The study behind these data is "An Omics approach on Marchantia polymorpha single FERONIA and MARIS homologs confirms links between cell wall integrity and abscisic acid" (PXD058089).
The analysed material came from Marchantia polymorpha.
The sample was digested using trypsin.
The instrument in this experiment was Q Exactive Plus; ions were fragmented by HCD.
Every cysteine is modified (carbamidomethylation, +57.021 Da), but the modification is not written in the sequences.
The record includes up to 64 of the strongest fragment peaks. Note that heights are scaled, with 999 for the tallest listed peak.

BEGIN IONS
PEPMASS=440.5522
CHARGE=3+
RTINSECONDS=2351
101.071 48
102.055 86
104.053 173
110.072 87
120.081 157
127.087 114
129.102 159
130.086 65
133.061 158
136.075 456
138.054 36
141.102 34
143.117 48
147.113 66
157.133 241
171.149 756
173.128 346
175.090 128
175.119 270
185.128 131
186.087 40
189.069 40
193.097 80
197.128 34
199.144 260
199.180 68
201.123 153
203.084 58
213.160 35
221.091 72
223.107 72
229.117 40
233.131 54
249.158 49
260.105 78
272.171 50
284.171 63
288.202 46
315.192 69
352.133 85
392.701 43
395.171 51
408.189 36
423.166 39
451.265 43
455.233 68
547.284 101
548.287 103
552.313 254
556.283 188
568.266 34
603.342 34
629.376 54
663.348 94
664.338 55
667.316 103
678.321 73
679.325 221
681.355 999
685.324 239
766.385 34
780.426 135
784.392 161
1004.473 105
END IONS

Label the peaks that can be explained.
136.075 (immonium Y) | 157.133 (a2) | 685.324 (y6) | 556.283 (y5) | 104.053 (immonium M) | 784.392 (y7) | 129.102 (y1-H2O) | 185.128 (b2) | 1004.473 (y9) | 667.316 (y6-H2O) | 110.072 (immonium H) | 102.055 (immonium E) | 352.133 (MGY internal) | 260.105 (AMG internal) | 455.233 (y4) | 147.113 (y1) | 130.086 (y1-NH3) | 284.171 (y2) | 392.701 (y7++) | 423.166 (AMGY internal) | 766.385 (y7-H2O) | 568.266 (y10++)

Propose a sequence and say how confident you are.
* IAMGYVETGNHK [near certain, 99%]

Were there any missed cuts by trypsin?
None were missed.

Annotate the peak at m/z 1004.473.
That peak, m/z 1004.473, is y9: the last 9 residues (GYVETGNHK), charge 1+.

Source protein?
Aminomethyltransferase, mitochondrial (AXG93_1474s1190, A0A176WBQ4), residues 792 to 803.

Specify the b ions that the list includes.
b2.